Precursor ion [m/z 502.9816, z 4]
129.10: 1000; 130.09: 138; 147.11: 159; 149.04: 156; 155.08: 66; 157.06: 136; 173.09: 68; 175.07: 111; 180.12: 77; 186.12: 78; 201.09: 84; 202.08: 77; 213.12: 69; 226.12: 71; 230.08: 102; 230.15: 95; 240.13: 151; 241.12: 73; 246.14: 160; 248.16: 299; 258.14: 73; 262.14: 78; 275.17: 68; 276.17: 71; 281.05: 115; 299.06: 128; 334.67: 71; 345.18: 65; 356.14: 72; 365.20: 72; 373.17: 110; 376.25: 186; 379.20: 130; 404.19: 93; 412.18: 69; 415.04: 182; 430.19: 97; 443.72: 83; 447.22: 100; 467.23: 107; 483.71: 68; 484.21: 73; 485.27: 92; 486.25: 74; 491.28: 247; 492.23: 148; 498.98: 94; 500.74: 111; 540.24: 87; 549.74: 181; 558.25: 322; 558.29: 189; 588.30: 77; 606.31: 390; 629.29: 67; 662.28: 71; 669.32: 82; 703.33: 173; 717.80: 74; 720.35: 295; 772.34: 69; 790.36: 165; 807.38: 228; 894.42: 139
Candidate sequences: {"KEDGKQAENDSSNDDKTK": 0.99}
Modified residues: none
Monoisotopic mass: 2007.8981 Da
Error: -0.4 ppm
Intensity explained: 78%
Bonds covered: 16 of 17
From protein: Serrate RNA effector molecule homolog (SRRT, Q9BXP5)
Residues: 309-326
Order not fixed by the main ion series: K1-E2
Matched peaks:
129.10: 1000 = y1-H2O; 130.09: 138 = y1-NH3; 147.11: 159 = y1; 149.04: 156 = n/a; 155.08: 66 = n/a; 157.06: 136 = internal SS-H2O; 173.09: 68 = internal AE-CO; 175.07: 111 = internal SS; 180.12: 77 = y3-NH3 2+; 186.12: 78 = internal GK; 201.09: 84 = internal AE; 202.08: 77 = internal SN; 213.12: 69 = n/a; 226.12: 71 = n/a; 230.08: 102 = internal ND; 230.15: 95 = a2; 240.13: 151 = b2-H2O; 241.12: 73 = b2-NH3; 246.14: 160 = y4 2+; 248.16: 299 = y2; 258.14: 73 = b2; 262.14: 78 = n/a; 275.17: 68 = n/a; 276.17: 71 = n/a; 281.05: 115 = n/a; 299.06: 128 = n/a; 334.67: 71 = b6-H2O 2+; 345.18: 65 = a3; 356.14: 72 = b3-NH3; 365.20: 72 = n/a; 373.17: 110 = b3; 376.25: 186 = y3; 379.20: 130 = b7 2+; 404.19: 93 = y7 2+; 412.18: 69 = b4-H2O; 415.04: 182 = n/a; 430.19: 97 = b4; 443.72: 83 = b8 2+; 447.22: 100 = n/a; 467.23: 107 = n/a; 483.71: 68 = n/a; 484.21: 73 = n/a; 485.27: 92 = n/a; 486.25: 74 = n/a; 491.28: 247 = y4; 492.23: 148 = b9-NH3 2+; 498.98: 94 = n/a; 500.74: 111 = b9 2+; 540.24: 87 = n/a; 549.74: 181 = b10-NH3 2+; 558.25: 322 = b10 2+; 558.29: 189 = b5; 588.30: 77 = y5-H2O; 606.31: 390 = y5; 629.29: 67 = n/a; 662.28: 71 = y12 2+; 669.32: 82 = b6-NH3; 703.33: 173 = y6-NH3; 717.80: 74 = y13-NH3 2+; 720.35: 295 = y6; 772.34: 69 = n/a; 790.36: 165 = y14 2+; 807.38: 228 = y7; 894.42: 139 = y8

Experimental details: The sample was prepared from Homo sapiens. Protease for the digest: trypsin. Fragmentation was done with HCD.